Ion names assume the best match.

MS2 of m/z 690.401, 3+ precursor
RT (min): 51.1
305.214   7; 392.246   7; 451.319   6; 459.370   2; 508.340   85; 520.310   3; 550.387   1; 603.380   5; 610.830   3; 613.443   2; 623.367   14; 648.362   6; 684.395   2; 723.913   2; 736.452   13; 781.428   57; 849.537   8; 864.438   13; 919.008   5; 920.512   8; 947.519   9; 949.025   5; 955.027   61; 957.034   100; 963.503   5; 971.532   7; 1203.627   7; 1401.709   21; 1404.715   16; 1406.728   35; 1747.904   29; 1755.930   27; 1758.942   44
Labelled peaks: 305.214 -> intact tag; 392.246 -> b1; 451.319 -> y1; 508.340 -> y2; 520.310 -> b2; 603.380 -> y8^2+; 610.830 -> b8^2+; 623.367 -> y3; 648.362 -> b3; 684.395 -> parent-H2O^3+; 723.913 -> b10^2+; 736.452 -> y4; 781.428 -> b11^2+; 849.537 -> y5; 864.438 -> b5; 963.503 -> b6; 1203.627 -> b8-NH3
Potential peptides:
1) (tmtpro)-SQQSEVTRILDGK(tmtpro) (prob. 0.99)
Molecular formula: C76[13C]14H155N21[15N]4O29
Matched intensity: 39%
Bond coverage: 10 of 12
From protein: SH3 domain-binding glutamic acid-rich-like protein 3 (SH3BGRL3, Q9H299)
Species: Homo sapiens
Residues whose order the peaks leave open: S4-E5, T7-R8

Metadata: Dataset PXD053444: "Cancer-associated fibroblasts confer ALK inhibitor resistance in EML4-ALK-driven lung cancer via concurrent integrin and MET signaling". The specimen is from Homo sapiens. The study asks how cancer-associated fibroblasts make EML4-ALK-driven non-small cell lung cancer cells resistant to ALK kinase inhibitors. Cell-type-specific labelling with amino acid precursors (CTAP) was combined with TMTpro 16-plex expression proteomics to compare cancer cells in monoculture and in coculture with fibroblasts, treated with vehicle (DMSO) or an ALK inhibitor, with 4 replicates each. All runs here are high-pH fractions of one multiplexed pool. Experimental condition: run type: fraction series; extract: whole proteome (no phospho-enrichment); tmt channels: vehicle (DMSO) or ALK inhibitor (AL1), monoculture or coculture with fibroblasts, 4 replicates each; fraction: 15. Enzyme: trypsin. The instrument was Q Exactive.